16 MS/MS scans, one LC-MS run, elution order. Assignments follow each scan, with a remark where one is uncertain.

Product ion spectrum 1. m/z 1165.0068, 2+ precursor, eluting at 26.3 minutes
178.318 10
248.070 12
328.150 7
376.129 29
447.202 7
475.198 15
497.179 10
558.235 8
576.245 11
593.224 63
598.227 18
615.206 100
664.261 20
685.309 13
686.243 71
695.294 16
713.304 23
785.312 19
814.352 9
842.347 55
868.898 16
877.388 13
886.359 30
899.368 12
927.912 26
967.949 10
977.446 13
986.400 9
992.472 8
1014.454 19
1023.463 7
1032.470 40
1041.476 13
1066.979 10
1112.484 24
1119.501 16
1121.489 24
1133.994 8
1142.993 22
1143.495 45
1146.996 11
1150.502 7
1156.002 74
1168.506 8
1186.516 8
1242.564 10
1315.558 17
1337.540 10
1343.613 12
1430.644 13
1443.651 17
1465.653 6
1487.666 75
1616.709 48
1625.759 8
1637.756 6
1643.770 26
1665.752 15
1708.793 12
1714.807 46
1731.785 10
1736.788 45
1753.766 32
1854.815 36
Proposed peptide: not identified

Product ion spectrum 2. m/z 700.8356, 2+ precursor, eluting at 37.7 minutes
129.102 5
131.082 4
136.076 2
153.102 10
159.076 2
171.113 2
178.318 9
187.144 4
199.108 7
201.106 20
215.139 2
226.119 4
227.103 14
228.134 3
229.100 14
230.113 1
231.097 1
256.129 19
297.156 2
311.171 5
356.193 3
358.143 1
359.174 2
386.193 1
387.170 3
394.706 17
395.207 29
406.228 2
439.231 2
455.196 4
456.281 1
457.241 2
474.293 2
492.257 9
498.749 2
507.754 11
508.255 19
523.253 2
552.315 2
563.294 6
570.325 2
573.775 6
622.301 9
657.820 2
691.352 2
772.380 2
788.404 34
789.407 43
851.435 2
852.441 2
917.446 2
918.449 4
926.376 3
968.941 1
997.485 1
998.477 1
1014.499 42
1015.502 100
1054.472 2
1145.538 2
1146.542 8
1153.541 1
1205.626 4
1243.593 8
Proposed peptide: SAPMPEPQAPGRY
Confidence: almost certain, 99%
Could also be: none in contention
Error: +0.9 ppm
Intensity explained: 38%
Ion assignments: a2 131.082, imm Y 136.076, b2 159.076, int(APG) 226.119, a3 228.134, b3 256.129, int(PQA) 297.156, int(MPE) 358.143, a4 359.174, y7-NH3 2+ 386.193, b4 387.170, y7 2+ 394.706, y3 395.207, int(PMPE) 455.196, y4 492.257, y9-H2O 2+ 498.749, y9 2+ 507.754, int(PEPQA) 523.253, y5 563.294, y6 691.352, y7 788.404, y8 917.446, y9 1014.499, y10 1145.538

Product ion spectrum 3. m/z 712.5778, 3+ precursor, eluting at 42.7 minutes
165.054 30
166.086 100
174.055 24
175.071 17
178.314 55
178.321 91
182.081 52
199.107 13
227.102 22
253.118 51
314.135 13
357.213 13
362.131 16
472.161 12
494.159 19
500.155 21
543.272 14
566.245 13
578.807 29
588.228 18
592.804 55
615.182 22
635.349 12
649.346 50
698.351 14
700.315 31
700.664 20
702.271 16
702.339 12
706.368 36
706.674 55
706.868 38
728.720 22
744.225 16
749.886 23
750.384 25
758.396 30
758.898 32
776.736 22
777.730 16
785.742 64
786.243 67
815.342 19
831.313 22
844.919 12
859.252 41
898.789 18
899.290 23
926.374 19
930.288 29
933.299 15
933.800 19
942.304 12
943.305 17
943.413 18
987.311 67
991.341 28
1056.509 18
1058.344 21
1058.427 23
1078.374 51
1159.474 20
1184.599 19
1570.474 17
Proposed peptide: DC(+57.02)SHDEDAGASC(+57.02)ENPESSF plus a sodium ion in place of a proton (+21.982 Da), site not determined
Confidence: highly likely, 90%
Could also be: none in contention
Protein: CD5 antigen-like (CD5L, O43866)
Ion assignments: y1 166.086, y2 253.118, int(PES) 314.135, a4 472.161, b9 2+ 494.159, b4 500.155, y5 566.245, b5 615.182, b13 2+ 728.720, b6 744.225, b14-H2O 2+ 776.736, b14 2+ 785.742, b14 2+ 13C 786.243, y7 831.313, b7 859.252, b16 2+ 898.789, b16 2+ 13C 899.290, b8 930.288, b17-H2O 2+ 933.299, b17-NH3 2+ 933.800, b17 2+ 942.304, b9 987.311, y8 991.341, b10 1058.344, y9 1078.374, b14 1570.474

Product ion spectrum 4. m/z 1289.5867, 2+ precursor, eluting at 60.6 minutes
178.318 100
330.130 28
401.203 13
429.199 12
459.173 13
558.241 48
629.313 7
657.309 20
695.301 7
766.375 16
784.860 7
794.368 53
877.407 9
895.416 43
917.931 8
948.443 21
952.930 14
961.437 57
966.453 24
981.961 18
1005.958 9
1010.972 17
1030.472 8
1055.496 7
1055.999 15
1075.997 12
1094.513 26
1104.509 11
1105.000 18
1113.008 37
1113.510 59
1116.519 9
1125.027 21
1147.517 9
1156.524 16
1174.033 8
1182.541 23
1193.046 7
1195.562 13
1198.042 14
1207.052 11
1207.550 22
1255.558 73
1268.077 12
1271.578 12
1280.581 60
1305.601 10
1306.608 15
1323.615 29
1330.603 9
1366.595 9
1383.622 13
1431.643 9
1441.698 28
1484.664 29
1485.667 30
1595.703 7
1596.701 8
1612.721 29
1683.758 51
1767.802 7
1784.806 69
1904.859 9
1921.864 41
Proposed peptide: VDDVEVHTAQTQPREEQFN(+0.98)STF
Confidence: almost certain, 98%
Could also be: none in contention
Error: -1.2 ppm
Intensity explained: 82%
Ion assignments: b3 330.130, a4 401.203, b4 429.199, int(DDVE) 459.173, b5 558.241, a6 629.313, b6 657.309, a7 766.375, b7 794.368, b8-H2O 877.407, b8 895.416, b16 2+ 917.931, b9-H2O 948.443, y16-NH3 2+ 952.930, y16 2+ 961.437, b9 966.453, b17 2+ 981.961, y17 2+ 1010.972, b18 2+ 1055.496, b18 2+ 13C 1055.999, b10 1094.513, b19 2+ 1113.008, b19 2+ 13C 1113.510, y19-NH3 2+ 1116.519, y19 2+ 1125.027, b20-H2O 2+ 1147.517, b20 2+ 1156.524, y20-NH3 2+ 1174.033, y20 2+ 1182.541, b11 1195.562, b21-H2O 2+ 1198.042, b21 2+ 1207.052, b21 2+ 13C 1207.550, y10 1255.558, prec-H2O 2+ 1280.581, b12-H2O 1305.601, b12-H2O 13C 1306.608, b12 1323.615, y11-NH3 1366.595, y11 1383.622, y12 1484.664, y12 13C 1485.667, y13-NH3 1595.703, y13-NH3 13C 1596.701, y13 1612.721, y14 1683.758, y15 1784.806, y16 1921.864

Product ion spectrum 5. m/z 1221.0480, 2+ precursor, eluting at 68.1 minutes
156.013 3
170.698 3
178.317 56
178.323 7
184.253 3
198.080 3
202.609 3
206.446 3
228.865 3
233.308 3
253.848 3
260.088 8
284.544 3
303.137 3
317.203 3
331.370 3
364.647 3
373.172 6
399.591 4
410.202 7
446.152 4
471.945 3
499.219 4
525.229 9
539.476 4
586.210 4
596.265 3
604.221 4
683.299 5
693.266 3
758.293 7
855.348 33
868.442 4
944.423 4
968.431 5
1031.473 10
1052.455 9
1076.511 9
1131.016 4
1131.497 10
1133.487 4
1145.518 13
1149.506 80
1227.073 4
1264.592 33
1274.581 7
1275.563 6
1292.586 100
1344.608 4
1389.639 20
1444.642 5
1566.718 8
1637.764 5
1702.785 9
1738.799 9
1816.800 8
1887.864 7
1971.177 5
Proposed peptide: SESGQN(+0.98)VTARNFPPSQDASGDLY
Confidence: more likely than not, 70%
Could also be: SESGQ(+0.98)NVTARNFPPSQDASGDLY (less likely, 20%)
Localization is not certain.
Ion assignments, taking the likeliest candidate: int(SGD) 260.088, int(SGDL) 373.172, int(PPSQ) 410.202, int(PPSQD) 525.229, b6-H2O 586.210, int(PPSQDA) 596.265, b6 604.221, b18 2+ 944.423, y18-NH3 2+ 968.431, b10 1031.473, y10 1052.455, y11-H2O 1131.497, b11 1145.518, y11 1149.506, a12 1264.592, b12-H2O 1274.581, b12-NH3 1275.563, b12 1292.586, b13 1389.639, y14 1566.718, y15 1637.764, y16 1738.799, b17 1816.800, b18 1887.864

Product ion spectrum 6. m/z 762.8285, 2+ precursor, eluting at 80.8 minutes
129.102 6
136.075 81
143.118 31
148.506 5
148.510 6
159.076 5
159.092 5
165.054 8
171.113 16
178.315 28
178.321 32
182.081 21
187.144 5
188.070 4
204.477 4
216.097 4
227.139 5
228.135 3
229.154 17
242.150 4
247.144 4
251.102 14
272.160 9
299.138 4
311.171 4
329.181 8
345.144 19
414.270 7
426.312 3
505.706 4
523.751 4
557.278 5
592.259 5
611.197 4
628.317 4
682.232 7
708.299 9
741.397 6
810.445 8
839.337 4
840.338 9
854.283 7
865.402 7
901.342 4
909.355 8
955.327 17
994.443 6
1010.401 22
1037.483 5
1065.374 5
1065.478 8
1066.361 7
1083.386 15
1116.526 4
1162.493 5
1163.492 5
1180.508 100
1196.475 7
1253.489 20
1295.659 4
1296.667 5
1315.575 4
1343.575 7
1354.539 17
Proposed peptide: GITGLQTGDEADYY and a sodium ion in place of a proton (+21.982 Da), position not fixed by the fragments
Confidence: highly likely, 90%
Could also be: none in contention
Protein: Immunoglobulin lambda variable 1-51 (IGLV1-51, P01701)
Ion assignments: imm Y 136.075, a2 143.118, int(TG) 159.076, b2 171.113, y1 182.081, int(LQ) 242.150, b3 272.160, b4-H2O 311.171, b4 329.181, y2 345.144, y5 682.232, y7 854.283, y8 955.327, b10 994.443, a11 1037.483, y9-H2O 1065.374, b11 1065.478, y9-NH3 1066.361, y9 1083.386, b12-H2O 1162.493, b12-H2O 13C 1163.492, b12 1180.508, y10 1196.475, y11 1253.489, a13 1315.575, b13 1343.575, y12 1354.539

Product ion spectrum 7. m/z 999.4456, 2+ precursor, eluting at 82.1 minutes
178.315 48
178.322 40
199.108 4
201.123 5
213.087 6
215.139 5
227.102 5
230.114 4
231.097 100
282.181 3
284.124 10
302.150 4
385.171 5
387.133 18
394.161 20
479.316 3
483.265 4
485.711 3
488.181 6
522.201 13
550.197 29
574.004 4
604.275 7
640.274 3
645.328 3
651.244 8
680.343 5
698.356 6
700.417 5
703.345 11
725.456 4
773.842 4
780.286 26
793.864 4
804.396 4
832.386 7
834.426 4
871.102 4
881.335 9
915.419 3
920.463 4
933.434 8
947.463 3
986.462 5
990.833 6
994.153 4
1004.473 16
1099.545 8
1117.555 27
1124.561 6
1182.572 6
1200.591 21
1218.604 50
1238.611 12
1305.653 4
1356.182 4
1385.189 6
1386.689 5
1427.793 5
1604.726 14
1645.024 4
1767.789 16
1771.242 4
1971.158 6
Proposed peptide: GGETKMVETALTPDACYPD
Confidence: almost certain, 99%
Could also be: none in contention
Error: +0.4 ppm
Intensity explained: 62%
Protein: Immunoglobulin J chain (JCHAIN, P01591)
Ion assignments: int(TP) 199.108, y2-H2O 213.087, int(LT) 215.139, y2 231.097, int(PDA) 284.124, int(TPDA) 385.171, int(PDAC) 387.133, y3 394.161, y5-H2O 550.197, b6 604.275, b7 703.345, y7 780.286, b16-H2O 2+ 793.864, a8 804.396, b8 832.386, y8 881.335, b9-H2O 915.419, b9 933.434, b10-H2O 986.462, b10 1004.473, b11-H2O 1099.545, b11 1117.555, b12-H2O 1200.591, b12 1218.604, b16 1604.726, b17 1767.789

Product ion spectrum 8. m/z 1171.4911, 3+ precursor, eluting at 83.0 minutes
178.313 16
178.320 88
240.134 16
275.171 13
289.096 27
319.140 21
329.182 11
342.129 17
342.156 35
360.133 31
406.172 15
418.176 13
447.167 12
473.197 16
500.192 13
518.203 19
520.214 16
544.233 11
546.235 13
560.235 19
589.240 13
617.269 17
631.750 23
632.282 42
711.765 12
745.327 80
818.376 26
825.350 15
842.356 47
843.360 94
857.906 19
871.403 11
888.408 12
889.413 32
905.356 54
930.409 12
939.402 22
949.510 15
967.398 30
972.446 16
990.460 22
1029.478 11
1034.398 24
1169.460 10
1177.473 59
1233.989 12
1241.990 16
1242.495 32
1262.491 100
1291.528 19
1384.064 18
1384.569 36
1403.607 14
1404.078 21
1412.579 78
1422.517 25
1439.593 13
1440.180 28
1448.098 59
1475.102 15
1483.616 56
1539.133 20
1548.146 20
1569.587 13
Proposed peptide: VSAC(+57.02)QAAGGQVEPWRN(+0.98)ETFC(+57.02)PMEC(+57.02)PQNSHY at M+1
Confidence: highly likely, 90%
Could also be: none in contention
Intensity explained: 57%
Protein: IgGFc-binding protein (FCGBP, Q9Y6R7)
Ion assignments: b3-H2O 240.134, int(C(+57.02)Q) 289.096, y2 319.140, int(AC(+57.02)Q) 360.133, y3 406.172, b4 418.176, int(SAC(+57.02)Q) 447.167, int(C(+57.02)PQN) 500.192, y4 520.214, b5 546.235, b6 617.269, y10 2+ 631.750, y11 2+ 711.765, b8 745.327, y7 905.356, b10 930.409, b11 1029.478, y8 1034.398, y18 2+ 1177.473, y19 2+ 1241.990, y19 2+ 13C 1242.495, y10 1262.491, y20 2+ 1291.528, b24 2+ 1384.064, b24 2+ 13C 1384.569, y23-NH3 2+ 1404.078, y23 2+ 1412.579, y11 1422.517, y24-NH3 2+ 1439.593, y24 2+ 1448.098, y25-NH3 2+ 1475.102, y25 2+ 1483.616, y26-NH3 2+ 1539.133, y12 1569.587

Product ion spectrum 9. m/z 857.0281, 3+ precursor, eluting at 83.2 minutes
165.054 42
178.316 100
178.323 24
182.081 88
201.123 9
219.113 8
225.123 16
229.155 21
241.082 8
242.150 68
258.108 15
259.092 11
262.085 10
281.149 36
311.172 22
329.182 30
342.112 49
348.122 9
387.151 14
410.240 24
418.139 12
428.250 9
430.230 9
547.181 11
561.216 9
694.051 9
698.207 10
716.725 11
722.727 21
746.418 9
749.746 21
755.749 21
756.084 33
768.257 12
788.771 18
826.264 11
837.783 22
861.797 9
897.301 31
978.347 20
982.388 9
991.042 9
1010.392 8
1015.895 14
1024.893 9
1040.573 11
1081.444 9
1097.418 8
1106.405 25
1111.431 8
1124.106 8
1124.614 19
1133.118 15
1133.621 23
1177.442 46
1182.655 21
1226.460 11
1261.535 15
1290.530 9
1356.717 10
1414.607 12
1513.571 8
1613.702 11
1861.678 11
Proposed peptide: IQSVSC(+57.02)TGTEDTLAQC(+57.02)EQEEVY with a sodium ion in place of a proton (+21.982 Da); the site is not settled
Confidence: about even, 40%
Could also be: none in contention
Ion assignments: y1 182.081, b2-NH3 225.123, b2 242.150, y2 281.149, b3-H2O 311.172, b3 329.182, int(EQE) 387.151, b4-H2O 410.240, int(QC(+57.02)E) 418.139, b4 428.250, int(C(+57.02)EQE) 547.181, y4 561.216, y7 978.347, y8 1106.405, y9 1177.442, b12-H2O 1261.535, y10 1290.530

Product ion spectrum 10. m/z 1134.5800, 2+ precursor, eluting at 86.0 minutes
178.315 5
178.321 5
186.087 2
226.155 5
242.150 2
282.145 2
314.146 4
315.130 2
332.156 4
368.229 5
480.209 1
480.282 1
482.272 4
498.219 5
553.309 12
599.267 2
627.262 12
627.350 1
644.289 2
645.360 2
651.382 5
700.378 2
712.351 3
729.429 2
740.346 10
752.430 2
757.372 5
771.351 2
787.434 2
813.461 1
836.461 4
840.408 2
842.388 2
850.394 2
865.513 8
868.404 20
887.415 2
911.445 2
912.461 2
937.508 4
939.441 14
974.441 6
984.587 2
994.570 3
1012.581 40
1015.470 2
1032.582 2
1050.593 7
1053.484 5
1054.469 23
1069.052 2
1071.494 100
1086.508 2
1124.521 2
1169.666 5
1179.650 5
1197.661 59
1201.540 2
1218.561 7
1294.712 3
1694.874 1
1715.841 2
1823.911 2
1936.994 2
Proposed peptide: GQPKAAPSVTLFPPSSEELQAN
Confidence: almost certain, 99%
Could also be: none in contention
Error: +0.9 ppm
Intensity explained: 66%
Ion assignments: b2 186.087, int(PK) 226.155, int(LQ) 242.150, int(PPS) 282.145, y3-H2O 314.146, y3-NH3 315.130, y3 332.156, int(PKAA) 368.229, b5 482.272, int(PPSSE) 498.219, b6 553.309, int(PPSSEE) 627.262, int(PSVTLF) 645.360, b9 836.461, b18 2+ 912.461, b10 937.508, y9 974.441, b11-H2O 1032.582, b11 1050.593, y10-H2O 1053.484, y10-NH3 1054.469, y10 1071.494, a12 1169.666, b12-H2O 1179.650, b12 1197.661, y11-NH3 1201.540, y11 1218.561, b13 1294.712, b17 1694.874, y16 1715.841, b18 1823.911, b19 1936.994

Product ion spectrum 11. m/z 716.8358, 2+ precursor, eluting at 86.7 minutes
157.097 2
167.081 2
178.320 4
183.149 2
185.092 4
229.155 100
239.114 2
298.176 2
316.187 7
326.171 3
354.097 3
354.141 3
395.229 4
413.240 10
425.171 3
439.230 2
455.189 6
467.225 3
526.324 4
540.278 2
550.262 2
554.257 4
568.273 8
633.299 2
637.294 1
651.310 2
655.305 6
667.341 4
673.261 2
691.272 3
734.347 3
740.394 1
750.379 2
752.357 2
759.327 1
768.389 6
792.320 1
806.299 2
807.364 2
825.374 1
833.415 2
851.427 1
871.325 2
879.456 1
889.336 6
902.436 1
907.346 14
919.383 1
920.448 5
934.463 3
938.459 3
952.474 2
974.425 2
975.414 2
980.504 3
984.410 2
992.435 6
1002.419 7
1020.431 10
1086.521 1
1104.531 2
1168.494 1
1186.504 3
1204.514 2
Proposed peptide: TC(+47.98)TVTHTDLPSPL
Confidence: highly likely, 85%
Could also be: none in contention
Error: +1.3 ppm
Intensity explained: 70%
Ion assignments: int(PS-CO) 157.097, int(PS-H2O) 167.081, int(PS) 185.092, y2 229.155, int(TH) 239.114, y3-H2O 298.176, y3 316.187, int(DLP) 326.171, b3 354.097, int(HTD) 354.141, y4-H2O 395.229, y4 413.240, int(TVTH) 439.230, int(THTD) 455.189, int(HTDL) 467.225, y5 526.324, b6-H2O 673.261, b6 691.272, b7 792.320, y8 879.456, b8-H2O 889.336, b8 907.346, y9 980.504, a9 992.435, b9-H2O 1002.419, b9 1020.431, b11-H2O 1186.504, b11 1204.514

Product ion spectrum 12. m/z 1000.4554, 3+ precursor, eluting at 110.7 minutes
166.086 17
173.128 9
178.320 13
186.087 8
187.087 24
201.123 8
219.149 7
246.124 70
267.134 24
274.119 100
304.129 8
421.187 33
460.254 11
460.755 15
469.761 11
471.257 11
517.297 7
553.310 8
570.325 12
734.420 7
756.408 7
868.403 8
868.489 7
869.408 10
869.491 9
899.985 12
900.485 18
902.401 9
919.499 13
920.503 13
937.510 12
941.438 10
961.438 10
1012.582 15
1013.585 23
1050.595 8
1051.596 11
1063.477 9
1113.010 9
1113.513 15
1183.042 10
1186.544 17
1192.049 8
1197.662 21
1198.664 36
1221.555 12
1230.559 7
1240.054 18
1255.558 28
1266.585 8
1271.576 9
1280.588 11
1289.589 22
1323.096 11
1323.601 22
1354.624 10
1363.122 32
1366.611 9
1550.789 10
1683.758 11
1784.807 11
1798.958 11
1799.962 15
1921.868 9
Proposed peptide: SWFVDDVEVHTAQTQPREEQFN(+0.98)STF at M+1
Confidence: highly likely, 85%
Could also be: none in contention
Intensity explained: 46%
Ion assignments: y1 166.086, a2 246.124, y2 267.134, b2 274.119, b3 421.187, y16 2+ 961.438, b20-H2O 2+ 1183.042, b20 2+ 1192.049, y21 2+ 1240.054, y10 1255.558, y22-H2O 2+ 1280.588, y22 2+ 1289.589, b22 2+ 1323.096, b22 2+ 13C 1323.601, y23 2+ 1363.122, b23 2+ 1366.611, y14 1683.758, y15 1784.807, y16 1921.868

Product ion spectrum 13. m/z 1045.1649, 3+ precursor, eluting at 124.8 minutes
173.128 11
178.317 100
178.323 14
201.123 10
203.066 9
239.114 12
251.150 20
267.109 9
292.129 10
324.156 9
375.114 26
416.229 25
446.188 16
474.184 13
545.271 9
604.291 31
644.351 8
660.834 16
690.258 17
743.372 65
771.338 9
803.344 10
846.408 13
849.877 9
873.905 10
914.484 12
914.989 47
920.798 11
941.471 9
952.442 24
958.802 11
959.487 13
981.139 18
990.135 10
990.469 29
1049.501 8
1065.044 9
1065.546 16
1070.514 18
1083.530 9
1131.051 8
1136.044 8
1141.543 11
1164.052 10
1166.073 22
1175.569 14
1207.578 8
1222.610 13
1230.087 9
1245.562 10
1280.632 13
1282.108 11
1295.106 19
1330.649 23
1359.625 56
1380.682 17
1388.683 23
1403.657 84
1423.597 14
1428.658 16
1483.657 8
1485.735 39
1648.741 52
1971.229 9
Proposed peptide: SGN(+0.98)DVTDISDDRFPKPPEIANGYVEHLF
Confidence: highly likely, 85%
Could also be: none in contention
Error: +1.7 ppm
Intensity explained: 42%
Protein: Haptoglobin-related protein (HPR, P00739)
Ion assignments: int(PPE) 324.156, b4 375.114, y3 416.229, a5 446.188, b5 474.184, y4 545.271, b7 690.258, y13 2+ 743.372, b8 803.344, y7-H2O 846.408, y25 3+ 958.802, y9 1049.501, y18 2+ 1065.044, y18 2+ 13C 1065.546, b22 2+ 1164.052, y20 2+ 1166.073, y21 2+ 1222.610, b24 2+ 1295.106, y23 2+ 1330.649, b25 2+ 1359.625, y12 1388.683, b13 1423.597, y13 1485.735, b15 1648.741

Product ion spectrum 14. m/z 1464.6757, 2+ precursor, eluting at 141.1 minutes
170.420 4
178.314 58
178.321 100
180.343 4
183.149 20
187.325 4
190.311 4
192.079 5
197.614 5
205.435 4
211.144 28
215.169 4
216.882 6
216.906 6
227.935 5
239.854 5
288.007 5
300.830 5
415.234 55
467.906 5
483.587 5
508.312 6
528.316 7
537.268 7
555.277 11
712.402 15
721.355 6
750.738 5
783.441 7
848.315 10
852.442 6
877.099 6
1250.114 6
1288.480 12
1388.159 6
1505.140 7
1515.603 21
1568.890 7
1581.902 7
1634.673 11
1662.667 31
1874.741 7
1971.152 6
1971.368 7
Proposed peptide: C(+57.02)GNMDRNPNNDQVFPN(+0.98)GTLAPSIPIW
Confidence: highly likely, 90%
Could also be: none in contention
Error: +1.3 ppm
Intensity explained: 35%
Protein: IgGFc-binding protein (FCGBP, Q9Y6R7)
Ion assignments: y3 415.234, int(PSIPI) 508.312, y4 528.316, int(PN(+0.98)GTLA) 555.277, y6 712.402, y7 783.441, b7 848.315, b11 1288.480, b13 1515.603, a14 1634.673, b14 1662.667, b16 1874.741

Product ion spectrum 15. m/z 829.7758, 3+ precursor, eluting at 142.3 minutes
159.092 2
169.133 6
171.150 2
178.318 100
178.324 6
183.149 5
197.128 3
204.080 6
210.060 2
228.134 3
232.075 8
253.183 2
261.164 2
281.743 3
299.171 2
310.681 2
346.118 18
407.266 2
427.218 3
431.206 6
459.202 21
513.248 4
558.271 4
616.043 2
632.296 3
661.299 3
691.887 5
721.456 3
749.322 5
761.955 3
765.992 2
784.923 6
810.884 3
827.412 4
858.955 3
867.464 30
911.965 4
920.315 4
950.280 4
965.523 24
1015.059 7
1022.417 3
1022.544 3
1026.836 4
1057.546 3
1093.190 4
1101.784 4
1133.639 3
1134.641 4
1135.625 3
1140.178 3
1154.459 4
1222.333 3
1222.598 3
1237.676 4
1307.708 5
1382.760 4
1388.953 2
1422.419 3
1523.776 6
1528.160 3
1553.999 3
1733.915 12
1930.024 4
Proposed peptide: C(+57.02)ANLVPVPITN(+0.98)ATLDRITGKWF
Confidence: highly likely, 90%
Could also be: none in contention
Error: +2.6 ppm
Intensity explained: 40%
Ion assignments: imm W 159.092, a2 204.080, b2 232.075, int(ANL) 299.171, b3 346.118, int(PVPI) 407.266, int(PITN(+0.98)) 427.218, a4 431.206, b4 459.202, b5 558.271, y15-NH3 2+ 858.955, y15 2+ 867.464, y17 2+ 965.523, y18 2+ 1015.059, y8 1022.544, y9 1135.625, y11 1307.708, y13 1523.776, y15 1733.915

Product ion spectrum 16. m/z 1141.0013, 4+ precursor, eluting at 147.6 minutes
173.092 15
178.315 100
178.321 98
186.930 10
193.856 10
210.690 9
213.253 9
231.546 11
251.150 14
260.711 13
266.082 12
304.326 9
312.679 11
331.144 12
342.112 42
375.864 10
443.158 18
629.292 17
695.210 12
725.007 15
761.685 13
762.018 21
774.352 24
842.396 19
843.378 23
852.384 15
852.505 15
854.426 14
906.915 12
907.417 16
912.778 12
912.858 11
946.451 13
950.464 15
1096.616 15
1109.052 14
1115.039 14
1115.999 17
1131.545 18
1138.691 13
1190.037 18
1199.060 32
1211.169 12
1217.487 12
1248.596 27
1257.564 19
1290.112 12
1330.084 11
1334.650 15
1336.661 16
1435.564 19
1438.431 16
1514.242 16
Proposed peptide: HLSDLC(+57.02)KKC(+57.02)DPTEVELDN(+0.98)QIVTATQSNIC(+57.02)DEDSATETC(+57.02)Y
Confidence: less likely, 35%
Could also be: HLSDLC(+57.02)KKC(+57.02)DPTEVELDNQIVTATQSNIC(+57.02)DEDSATETC(+57.02)Y at M+1 (less likely, 30%); HLSDLC(+57.02)KKC(+57.02)DPTEVELDNQ(+0.98)IVTATQSNIC(+57.02)DEDSATETC(+57.02)Y (less likely, 15%)
Protein: Immunoglobulin J chain (JCHAIN, P01591)
Ion assignments, taking the likeliest candidate: b2 251.150, y2 342.112, y3 443.158, b10 2+ 629.292, b19 3+ 762.018, b14 2+ 842.396, b7 854.426, b15 2+ 906.915, b15 2+ 13C 907.417, b20-H2O 2+ 1190.037, b20 2+ 1199.060, b21 2+ 1248.596, b10 1257.564, b22-H2O 2+ 1290.112, b23 2+ 1334.650

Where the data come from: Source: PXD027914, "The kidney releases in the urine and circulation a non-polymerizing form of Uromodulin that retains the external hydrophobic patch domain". Source species: Homo sapiens. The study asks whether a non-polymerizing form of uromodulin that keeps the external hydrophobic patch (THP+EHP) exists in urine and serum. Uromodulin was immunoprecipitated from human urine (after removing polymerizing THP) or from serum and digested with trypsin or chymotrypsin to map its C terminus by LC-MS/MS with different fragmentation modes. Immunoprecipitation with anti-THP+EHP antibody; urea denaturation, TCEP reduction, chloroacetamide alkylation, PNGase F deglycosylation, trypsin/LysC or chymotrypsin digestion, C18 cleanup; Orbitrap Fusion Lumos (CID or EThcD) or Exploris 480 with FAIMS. Conditions of this sample: method: Orbitrap Fusion Lumos, chymotrypsin digest, EThcD. Protease: chymotrypsin. Note that fragmentation was by HCD.